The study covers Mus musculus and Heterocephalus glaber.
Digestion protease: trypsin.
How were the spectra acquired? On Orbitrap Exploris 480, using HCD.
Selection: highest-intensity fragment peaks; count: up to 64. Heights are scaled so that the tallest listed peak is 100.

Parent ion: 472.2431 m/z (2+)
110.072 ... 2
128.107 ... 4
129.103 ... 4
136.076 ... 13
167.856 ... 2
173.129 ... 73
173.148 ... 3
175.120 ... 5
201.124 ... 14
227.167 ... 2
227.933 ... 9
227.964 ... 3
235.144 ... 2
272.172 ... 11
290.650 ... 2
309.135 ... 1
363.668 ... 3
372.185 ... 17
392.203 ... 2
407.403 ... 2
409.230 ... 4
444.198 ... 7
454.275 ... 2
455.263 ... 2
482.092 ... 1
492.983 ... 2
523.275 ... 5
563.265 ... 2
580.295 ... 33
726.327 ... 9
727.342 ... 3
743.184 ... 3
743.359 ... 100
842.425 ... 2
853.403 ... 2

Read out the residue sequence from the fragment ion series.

With m/z 472.2431 and charge 2+, the precursor has a neutral mass of 942.472 Da.

In the y series, reading runs from the C-terminus and begins at water plus a proton (19.018):
y1 175.120: +156.102 = R
y2 272.172: +97.052 = P
y3 409.230: +137.058 = H
y4 523.275: +114.045 = N
y5 580.295: +57.020 = G
y6 743.359: +163.064 = Y
y7 842.425: +99.066 = V
The last y ion falls 101.05 short of MH+, which corresponds to T

We match the spectrum to TVYGNHPR, calculated mass 942.467 Da.

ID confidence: 0.99
Ions assigned: 110.07 imm H; 136.08 imm Y; 173.13 a2; 175.12 y1; 201.12 b2; 272.17 y2; 290.65 y5^2; 363.67 y6-NH3^2; 372.19 y6^2; 392.20 y3-NH3; 409.23 y3; 523.28 y4; 563.27 y5-NH3; 580.30 y5; 726.33 y6-NH3; 743.36 y6; 842.43 y7